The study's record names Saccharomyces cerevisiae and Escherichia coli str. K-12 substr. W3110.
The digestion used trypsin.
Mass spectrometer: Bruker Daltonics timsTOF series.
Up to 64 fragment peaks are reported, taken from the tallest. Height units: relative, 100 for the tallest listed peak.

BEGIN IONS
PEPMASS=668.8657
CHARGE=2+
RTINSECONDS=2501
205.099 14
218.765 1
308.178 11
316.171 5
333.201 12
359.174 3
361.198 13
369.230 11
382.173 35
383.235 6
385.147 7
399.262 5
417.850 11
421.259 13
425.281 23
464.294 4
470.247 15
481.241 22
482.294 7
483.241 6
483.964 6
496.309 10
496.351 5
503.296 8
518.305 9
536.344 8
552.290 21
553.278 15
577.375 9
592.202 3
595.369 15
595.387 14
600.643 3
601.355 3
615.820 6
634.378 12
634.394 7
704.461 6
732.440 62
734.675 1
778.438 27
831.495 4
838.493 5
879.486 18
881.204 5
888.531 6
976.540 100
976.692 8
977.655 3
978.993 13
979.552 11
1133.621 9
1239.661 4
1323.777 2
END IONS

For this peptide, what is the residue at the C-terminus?
Glutamate, i.e. E.

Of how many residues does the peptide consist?
It has 13 residues.

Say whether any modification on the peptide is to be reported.
The answer is no.

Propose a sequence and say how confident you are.
GFGVPTLIAVHPE 98%

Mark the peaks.
382.173 [y3], 481.241 [y4], 778.438 [y7], 879.486 [y8], 976.540 [y9], 205.099 [b2], 838.493 [b9-H2O], 399.262 [internal TLIA], 496.309 [internal PTLIA]